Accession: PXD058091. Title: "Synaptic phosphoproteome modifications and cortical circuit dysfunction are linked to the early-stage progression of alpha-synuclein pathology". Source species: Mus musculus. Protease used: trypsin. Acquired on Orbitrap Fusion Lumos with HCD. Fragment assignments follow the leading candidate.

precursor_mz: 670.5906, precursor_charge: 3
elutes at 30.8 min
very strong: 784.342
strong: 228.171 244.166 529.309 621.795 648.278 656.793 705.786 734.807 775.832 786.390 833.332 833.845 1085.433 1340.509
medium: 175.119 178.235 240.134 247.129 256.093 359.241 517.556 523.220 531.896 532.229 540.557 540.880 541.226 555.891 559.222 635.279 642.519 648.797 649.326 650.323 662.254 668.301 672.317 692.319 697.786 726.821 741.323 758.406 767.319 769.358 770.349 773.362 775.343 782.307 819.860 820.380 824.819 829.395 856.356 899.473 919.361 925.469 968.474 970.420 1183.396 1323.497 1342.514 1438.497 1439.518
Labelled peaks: 247.129 [y2+ +VE], 228.171 [b2+ +VK], 649.326 [b6+], 786.390 [b7+ +H], 899.473 [b8+ +L], 648.278 [b11++ +S(ph)DN], 705.786 [b12++ +D], 769.358 [b7-NH3+], 656.793 [b12-H3PO4++], 692.319 [b13-H3PO4++], 833.332 [b15-H3PO4++]
Top hit: VKGSNYHLS(ph)DNDAS(ph)DVE
Confidence: confident
Alternative assignments: none
PTMs: phosphorylation on S9 and phosphorylation on S14 | Calculated mass: 2008.7453 Da | Precursor mass error: +2.3 ppm | Matched intensity: 22% | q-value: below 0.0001 | From protein: Proton myo-inositol cotransporter (Slc2a13, Q3UHK1) | Position in protein: 621-637 | Taxon: Mus musculus | Precursor neutral mass: 2008.750 Da | Order taken from the database: V1-K2, G3-Y6, S9-N11, A13-D15, V16-E17